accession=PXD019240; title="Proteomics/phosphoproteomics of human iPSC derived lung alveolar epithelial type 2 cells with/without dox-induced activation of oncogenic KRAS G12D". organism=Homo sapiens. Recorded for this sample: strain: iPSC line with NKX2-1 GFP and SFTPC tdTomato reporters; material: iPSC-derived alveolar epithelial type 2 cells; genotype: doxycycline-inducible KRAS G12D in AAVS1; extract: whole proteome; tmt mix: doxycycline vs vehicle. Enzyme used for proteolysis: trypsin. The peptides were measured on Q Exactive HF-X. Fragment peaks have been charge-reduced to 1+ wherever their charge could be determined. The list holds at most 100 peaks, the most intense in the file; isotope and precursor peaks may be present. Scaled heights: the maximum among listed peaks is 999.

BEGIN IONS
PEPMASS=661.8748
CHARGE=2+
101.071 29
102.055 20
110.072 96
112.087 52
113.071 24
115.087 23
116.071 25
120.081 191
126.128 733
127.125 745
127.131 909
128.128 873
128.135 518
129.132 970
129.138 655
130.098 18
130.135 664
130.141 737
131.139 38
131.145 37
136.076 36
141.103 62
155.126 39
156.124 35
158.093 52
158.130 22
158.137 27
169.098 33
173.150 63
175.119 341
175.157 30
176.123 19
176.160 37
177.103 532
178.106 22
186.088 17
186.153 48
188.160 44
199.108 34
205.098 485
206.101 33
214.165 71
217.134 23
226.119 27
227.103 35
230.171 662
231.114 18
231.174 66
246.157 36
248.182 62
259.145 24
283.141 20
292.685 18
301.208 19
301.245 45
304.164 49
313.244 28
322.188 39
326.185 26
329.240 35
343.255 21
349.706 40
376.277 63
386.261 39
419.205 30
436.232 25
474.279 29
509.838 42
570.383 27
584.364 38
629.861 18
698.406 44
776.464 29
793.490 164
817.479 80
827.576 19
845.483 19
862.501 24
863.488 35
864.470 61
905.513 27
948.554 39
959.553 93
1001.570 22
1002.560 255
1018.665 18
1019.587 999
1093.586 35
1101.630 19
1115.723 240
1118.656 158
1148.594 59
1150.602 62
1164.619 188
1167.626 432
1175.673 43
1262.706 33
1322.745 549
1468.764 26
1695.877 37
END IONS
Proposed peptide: GFVPEK[TMT6plex]NFR
P(correct): 0.99
Lower-ranked matches: n/a
Modifications: a TMT 6/10/11-plex tag on K6
Elemental formula: C59[13C]4H96N15[15N]O15
Bond coverage: 6 of 8
Organism: Homo sapiens
Residues whose order the peaks leave open: G1-F2, P4-E5
Ion assignments:
| m/z | ion |
|---|---|
| 1019.587 | y(6) |
| 129.132 | reporter ion |
| 127.131 | reporter ion |
| 128.128 | reporter ion |
| 127.125 | reporter ion |
| 130.141 | reporter ion |
| 126.128 | reporter ion |
| 130.135 | reporter ion |
| 230.171 | tag ion |
| 129.138 | reporter ion |
| 1322.745 | p |
| 177.103 | a(2) |
| 128.135 | reporter ion |
| 205.098 | b(2) |
| 175.119 | y(1) |
| 1002.560 | y(6)-17 |
| 120.081 | immonium F |
| 793.490 | y(4) |
| 1118.656 | y(7) |
| 231.174 | tag ion isotope |
| 158.093 | y(1)-17 |
| 112.087 | immonium R-17 |
| 304.164 | b(3) |
| 698.406 | internal PEK[TMT6plex]N |
| 322.188 | y(2) |
| 584.364 | internal PEK[TMT6plex] |
| 131.139 | reporter ion |
| 131.145 | reporter ion |
| 227.103 | internal PE |
| 199.108 | internal PE-28 |
| 206.101 | b(2) isotope |
| 419.205 | y(3)-17 |
| 776.464 | y(4)-17 |
| 905.513 | y(5)-17 |
| 436.232 | y(3) |
| 1001.570 | b(7) |
| 178.106 | a(2) isotope |
| 102.055 | immonium E |
| 1101.630 | y(7)-17 |
| 176.123 | y(1) isotope |